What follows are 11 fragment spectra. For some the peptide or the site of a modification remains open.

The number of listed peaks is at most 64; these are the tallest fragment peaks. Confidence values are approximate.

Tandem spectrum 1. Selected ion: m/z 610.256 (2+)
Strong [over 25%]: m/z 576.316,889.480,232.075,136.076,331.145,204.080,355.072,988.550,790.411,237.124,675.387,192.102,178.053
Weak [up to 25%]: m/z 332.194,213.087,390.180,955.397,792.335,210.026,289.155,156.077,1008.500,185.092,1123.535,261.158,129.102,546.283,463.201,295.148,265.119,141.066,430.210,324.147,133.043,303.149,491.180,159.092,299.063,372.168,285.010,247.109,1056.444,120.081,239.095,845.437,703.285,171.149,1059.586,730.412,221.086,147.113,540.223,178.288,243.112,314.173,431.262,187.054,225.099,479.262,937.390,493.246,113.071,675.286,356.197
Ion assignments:
  390.180 y3
  792.335 y6
  955.397 y7
  1056.444 y8
  265.119 b2
  372.168 y3-H2O
  937.390 y7-H2O
  247.109 b2-H2O
  237.124 a2
  120.081 imm F
  136.076 imm Y
  159.092 imm W
Rank 1: YTYSEWHSF (confidence 80%)
Neutral mass: 1218.497 Da

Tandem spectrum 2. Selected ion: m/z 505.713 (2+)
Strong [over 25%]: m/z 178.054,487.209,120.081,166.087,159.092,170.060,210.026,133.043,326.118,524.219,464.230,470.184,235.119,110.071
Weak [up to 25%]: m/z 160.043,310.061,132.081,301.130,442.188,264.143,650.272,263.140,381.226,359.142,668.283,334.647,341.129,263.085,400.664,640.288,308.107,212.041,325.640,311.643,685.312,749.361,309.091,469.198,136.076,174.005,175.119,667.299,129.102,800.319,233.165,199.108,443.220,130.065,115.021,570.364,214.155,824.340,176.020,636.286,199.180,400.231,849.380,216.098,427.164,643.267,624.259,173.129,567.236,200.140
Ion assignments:
  166.087 y1
  326.118 y2
  427.164 y3
  524.219 y4
  824.340 y6
  487.209 b3
  685.312 b5
  308.107 y2-H2O
  643.267 y5-H2O
  469.198 b3-H2O
  667.299 b5-H2O
  110.071 imm H
  120.081 imm F
  133.043 imm C(cam)
  136.076 imm Y
  159.092 imm W
Rank 1: WYHPTC[+57.0215]F (confidence 99%)
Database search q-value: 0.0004
Protein's organism: Mus musculus
Neutral mass: 1009.411 Da
Residues the ladder does not order: Y2-H3

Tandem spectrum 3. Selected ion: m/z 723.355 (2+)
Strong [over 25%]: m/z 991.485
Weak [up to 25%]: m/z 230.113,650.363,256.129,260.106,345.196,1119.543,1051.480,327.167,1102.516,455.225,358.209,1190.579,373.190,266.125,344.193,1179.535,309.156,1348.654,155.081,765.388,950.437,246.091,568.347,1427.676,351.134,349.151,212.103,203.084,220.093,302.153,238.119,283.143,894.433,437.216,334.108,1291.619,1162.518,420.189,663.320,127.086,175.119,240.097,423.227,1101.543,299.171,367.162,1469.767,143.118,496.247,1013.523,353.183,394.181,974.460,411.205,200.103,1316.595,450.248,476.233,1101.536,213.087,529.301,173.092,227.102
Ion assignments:
  175.119 y1
  450.248 y3
  650.363 y5
  765.388 y6
  894.433 y7
  991.485 y8
  496.247 y8^2
  1119.543 y9
  1190.579 y10
  1291.619 y11
  1348.654 y12
  155.081 b2
  256.129 b3
  327.167 b4
  455.225 b5
  974.460 y8-NH3
  1101.536 y9-H2O
  1102.516 y9-NH3
  238.119 b3-H2O
  309.156 b4-H2O
  437.216 b5-H2O
  127.086 a2
  299.171 a4
  173.092 internal TA
  200.103 internal AQ
  212.103 internal GTA-H2O
  227.102 internal PE
  230.113 internal GTA
Rank 1: PGTAQPEDTVQFR (confidence 99%)
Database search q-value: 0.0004
Protein's organism: Mus musculus
Neutral mass: 1444.695 Da
Residues the ladder does not order: T9-V10, Q11-F12

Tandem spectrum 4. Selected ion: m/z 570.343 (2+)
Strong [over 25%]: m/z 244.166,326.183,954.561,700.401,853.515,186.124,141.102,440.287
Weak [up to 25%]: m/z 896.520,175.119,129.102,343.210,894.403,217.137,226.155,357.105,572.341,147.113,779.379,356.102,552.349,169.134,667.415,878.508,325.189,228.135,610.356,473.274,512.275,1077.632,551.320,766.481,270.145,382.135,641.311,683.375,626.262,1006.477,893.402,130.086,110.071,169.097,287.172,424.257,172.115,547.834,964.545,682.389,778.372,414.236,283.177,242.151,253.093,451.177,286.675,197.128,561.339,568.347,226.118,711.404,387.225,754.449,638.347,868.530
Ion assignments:
  147.113 y1
  244.166 y2
  440.287 y4
  568.347 y5
  667.415 y6
  766.481 y7
  853.515 y8
  954.561 y9
  186.124 b1
  287.172 b2
  473.274 b4
  572.341 b5
  286.675 b5^2
  700.401 b6
  896.520 b8
  129.102 y1-H2O
  130.086 y1-NH3
  226.155 y2-H2O
  551.320 y5-NH3
  270.145 b2-NH3
  682.389 b6-H2O
  683.375 b6-NH3
  878.508 b8-H2O
  868.530 a8
  561.339 precursor-H2O^2
  169.134 internal PV-CO
  197.128 internal PV
  226.118 internal QP
  228.135 internal VQ
  325.189 internal VQP
  387.225 internal TSVV
  414.236 internal SVVQ
  424.257 internal VVQP
Rank 1: [+57.0215]-KTSVVQPVPK (confidence 70%); or K[+57.0215]TSVVQPVPK (confidence 20%)
The site of the modification is ambiguous.
Protein's organism: Mus musculus
Neutral mass: 1138.671 Da

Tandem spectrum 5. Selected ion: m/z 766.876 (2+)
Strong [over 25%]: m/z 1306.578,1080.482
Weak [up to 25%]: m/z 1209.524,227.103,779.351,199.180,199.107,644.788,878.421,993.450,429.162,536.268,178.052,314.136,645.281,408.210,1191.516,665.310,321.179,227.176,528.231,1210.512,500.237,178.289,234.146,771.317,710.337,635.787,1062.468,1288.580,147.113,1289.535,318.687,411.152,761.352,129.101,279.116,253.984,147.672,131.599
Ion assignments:
  147.113 y1
  234.146 y2
  321.179 y3
  408.210 y4
  536.268 y5
  665.310 y6
  779.351 y7
  878.421 y8
  993.450 y9
  1080.482 y10
  1209.524 y11
  1306.578 y12
  710.337 y13^2
  227.176 b2
  129.101 y1-H2O
  1062.468 y10-H2O
  1191.516 y11-H2O
  644.788 y12-H2O^2
  645.281 y12-NH3^2
  199.180 a2
  199.107 internal PE-CO
  227.103 internal PE
  314.136 internal PES
  429.162 internal PESD
  528.231 internal PESDV
Rank 1: LLPESDVNEQSSSK (confidence 99%)
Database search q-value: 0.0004
Protein's organism: Mus musculus
Neutral mass: 1531.737 Da
Residues the ladder does not order: none

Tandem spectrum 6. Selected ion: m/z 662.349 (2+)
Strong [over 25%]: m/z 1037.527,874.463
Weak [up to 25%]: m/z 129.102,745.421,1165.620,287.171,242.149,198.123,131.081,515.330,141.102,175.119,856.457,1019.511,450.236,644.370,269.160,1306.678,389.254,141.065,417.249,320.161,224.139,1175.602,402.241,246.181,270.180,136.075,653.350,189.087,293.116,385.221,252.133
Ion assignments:
  175.119 y1
  402.241 y3
  515.330 y4
  644.370 y5
  745.421 y6
  874.463 y7
  1037.527 y8
  1165.620 y9
  287.171 b2
  450.236 b3
  385.221 y3-NH3
  856.457 y7-H2O
  1019.511 y8-H2O
  269.160 b2-H2O
  131.081 a1
  653.350 precursor-H2O^2
  293.116 internal YE
  136.075 imm Y
Rank 1: [+57.0215]-TKYETELNLR (confidence 85%)
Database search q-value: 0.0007
Neutral mass: 1322.683 Da
Residues the ladder does not order: N8-L9

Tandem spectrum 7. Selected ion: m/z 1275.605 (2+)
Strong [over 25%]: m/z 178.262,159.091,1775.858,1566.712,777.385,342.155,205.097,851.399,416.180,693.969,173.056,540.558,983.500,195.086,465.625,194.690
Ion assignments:
  851.399 y7
  1566.712 y13
  195.086 b2
  342.155 b3
  983.500 b9
Rank 1: GHFAELSQLLEMLNDSQYNPSR at M+1 (confidence 60%)
Neutral mass: 2549.195 Da (M+1 peak)

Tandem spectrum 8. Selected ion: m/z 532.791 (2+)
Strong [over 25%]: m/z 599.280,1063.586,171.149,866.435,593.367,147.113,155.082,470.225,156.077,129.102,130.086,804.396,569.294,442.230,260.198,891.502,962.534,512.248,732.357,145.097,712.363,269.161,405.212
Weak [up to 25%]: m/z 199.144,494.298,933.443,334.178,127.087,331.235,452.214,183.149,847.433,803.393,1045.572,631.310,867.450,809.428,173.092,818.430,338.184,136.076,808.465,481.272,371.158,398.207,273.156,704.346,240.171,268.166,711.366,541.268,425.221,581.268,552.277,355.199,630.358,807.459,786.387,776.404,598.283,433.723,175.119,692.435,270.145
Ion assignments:
  156.077 y1
  269.161 y2
  512.248 y5
  599.280 y6
  712.363 y7
  405.212 y8^2
  866.435 y9
  433.723 y9^2
  199.144 b2
  581.268 y6-H2O
  891.502 b10-H2O
  171.149 a2
  268.166 internal GPI
  355.199 internal GPIS
Rank 1: VVGPISGADLH (confidence 99%)
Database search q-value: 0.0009
Neutral mass: 1063.567 Da
Residues the ladder does not order: G7-D9

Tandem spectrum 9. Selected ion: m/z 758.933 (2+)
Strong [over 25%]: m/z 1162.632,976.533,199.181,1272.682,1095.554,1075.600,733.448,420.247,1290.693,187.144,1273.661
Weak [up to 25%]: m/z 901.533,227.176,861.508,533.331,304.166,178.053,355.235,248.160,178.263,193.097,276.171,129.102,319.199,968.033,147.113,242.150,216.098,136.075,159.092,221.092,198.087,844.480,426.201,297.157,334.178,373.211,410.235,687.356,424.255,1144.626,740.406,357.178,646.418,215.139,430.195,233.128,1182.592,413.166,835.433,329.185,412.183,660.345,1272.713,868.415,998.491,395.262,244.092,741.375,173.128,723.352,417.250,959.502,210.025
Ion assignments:
  147.113 y1
  248.160 y2
  319.199 y3
  420.247 y4
  533.331 y5
  646.418 y6
  733.448 y7
  861.508 y8
  976.533 y9
  1075.600 y10
  1162.632 y11
  1290.693 y12
  227.176 b2
  355.235 b3
  129.102 y1-H2O
  844.480 y8-NH3
  959.502 y9-NH3
  1144.626 y11-H2O
  1272.682 y12-H2O
  1273.661 y12-NH3
  424.255 b4-H2O
  199.181 a2
  187.144 internal LT-CO
  198.087 internal QS-H2O
  215.139 internal LT
  216.098 internal QS
  242.150 internal LQ
  244.092 internal DQ
  329.185 internal LQS
  430.195 internal QSVD
Rank 1: LLQSVDQSLLTATK (confidence 99%)
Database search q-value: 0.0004
Protein's organism: Mus musculus
Neutral mass: 1515.851 Da
Residues the ladder does not order: none

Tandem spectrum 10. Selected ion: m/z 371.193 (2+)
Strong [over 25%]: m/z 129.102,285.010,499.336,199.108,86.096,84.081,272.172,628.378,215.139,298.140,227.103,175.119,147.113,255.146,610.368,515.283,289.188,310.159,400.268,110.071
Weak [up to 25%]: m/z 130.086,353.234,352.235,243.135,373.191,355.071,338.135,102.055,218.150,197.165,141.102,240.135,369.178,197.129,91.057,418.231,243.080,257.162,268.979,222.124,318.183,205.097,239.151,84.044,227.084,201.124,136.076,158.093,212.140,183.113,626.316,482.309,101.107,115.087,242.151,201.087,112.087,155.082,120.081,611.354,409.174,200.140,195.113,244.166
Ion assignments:
  147.113 y1
  218.150 y2
  289.188 y3
  418.231 y4
  515.283 y5
  227.103 b2
  129.102 y1-H2O
  130.086 y1-NH3
  200.140 y2-H2O
  201.124 y2-NH3
  626.316 y6-H2O
  199.108 a2
  84.044 imm E-H2O
  84.081 imm K-NH3
  101.107 imm K
  102.055 imm E
Rank 1: PEPEAAK (confidence 99%)
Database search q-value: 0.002
Protein's organism: Mus musculus
Neutral mass: 740.371 Da
Residues the ladder does not order: P1-E2

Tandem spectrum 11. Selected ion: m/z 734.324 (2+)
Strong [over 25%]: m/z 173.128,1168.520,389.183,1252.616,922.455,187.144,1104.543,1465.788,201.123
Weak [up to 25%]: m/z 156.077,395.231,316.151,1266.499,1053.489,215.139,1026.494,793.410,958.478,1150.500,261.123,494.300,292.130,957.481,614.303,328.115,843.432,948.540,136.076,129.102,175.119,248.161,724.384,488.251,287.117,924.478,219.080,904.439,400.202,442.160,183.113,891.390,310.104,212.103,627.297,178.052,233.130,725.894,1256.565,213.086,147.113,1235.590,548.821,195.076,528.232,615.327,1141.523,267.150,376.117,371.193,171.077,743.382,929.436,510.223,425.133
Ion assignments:
  156.077 y1
  287.117 y2
  400.202 y3
  614.303 y5
  929.436 y8
  1026.494 y9
  1141.523 y10
  1256.565 y11
  212.103 b2
  442.160 b4
  195.076 b2-NH3
  310.104 b3-NH3
  425.133 b4-NH3
Rank 1: NPDDPDTVDVIMH (confidence 90%)
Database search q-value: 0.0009
Neutral mass: 1466.633 Da
Residues the ladder does not order: N1-P2, D6-V8, D9-V10

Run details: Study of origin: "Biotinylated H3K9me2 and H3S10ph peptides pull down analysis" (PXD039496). This sample is of Mus musculus origin. The protease here was trypsin. What were the spectra measured on? Orbitrap Fusion Lumos. Multiply charged fragments may be listed at their singly charged m/z, since the data were charge-deconvoluted.